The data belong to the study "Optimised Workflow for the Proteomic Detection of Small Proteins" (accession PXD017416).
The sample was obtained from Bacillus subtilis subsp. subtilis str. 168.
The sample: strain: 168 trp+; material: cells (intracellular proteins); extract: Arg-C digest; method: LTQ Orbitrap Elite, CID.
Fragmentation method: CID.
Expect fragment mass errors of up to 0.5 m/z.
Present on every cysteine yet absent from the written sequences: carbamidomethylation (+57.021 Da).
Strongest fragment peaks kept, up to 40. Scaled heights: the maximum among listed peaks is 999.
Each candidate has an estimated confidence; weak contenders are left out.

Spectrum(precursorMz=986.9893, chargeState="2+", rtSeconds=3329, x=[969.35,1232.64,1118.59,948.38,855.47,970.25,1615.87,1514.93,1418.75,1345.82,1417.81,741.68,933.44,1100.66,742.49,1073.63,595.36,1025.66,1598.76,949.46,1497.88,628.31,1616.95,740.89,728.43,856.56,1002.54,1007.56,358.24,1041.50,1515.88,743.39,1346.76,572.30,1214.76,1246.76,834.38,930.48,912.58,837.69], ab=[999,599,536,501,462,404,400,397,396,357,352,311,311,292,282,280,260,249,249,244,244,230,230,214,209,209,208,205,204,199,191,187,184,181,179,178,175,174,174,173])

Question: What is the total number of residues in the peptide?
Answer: It contains 19 residues.

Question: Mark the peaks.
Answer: 358.24 [y4], 572.30 [y6 +LT], 834.38 [y8 +DF], 948.38 [y9 +N], 1118.59 [y11 +GL], 1232.64 [y12 +N], 1345.82 [y13 +L], 628.31 [b6], 741.68 [b7 +L], 855.47 [b8 +N], 912.58 [b9 +G], 1025.66 [b10 +L], 1514.93 [b14], 1615.87 [b15 +T], 930.48 [y9-H2O], 1100.66 [y11-H2O], 1214.76 [y12-H2O], 1007.56 [b10-H2O], 1497.88 [b14-NH3], 1598.76 [b15-NH3], 856.56 [b8 iso1], 949.46 [y9 iso1], 1346.76 [y13 iso1], 1515.88 [b14 iso1], 1616.95 [b15 iso1]

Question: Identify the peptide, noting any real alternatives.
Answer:
1) AVEQAELNGLNDFLTGPNA | 99%

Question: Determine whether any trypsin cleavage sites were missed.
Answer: It has none.

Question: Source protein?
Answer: Large ribosomal subunit protein uL10 (rplJ, P42923), residues 63 to 81.

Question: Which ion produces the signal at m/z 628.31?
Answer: m/z 628.31 is identified as b6, representing the first 6 residues (AVEQAE), charge 1+.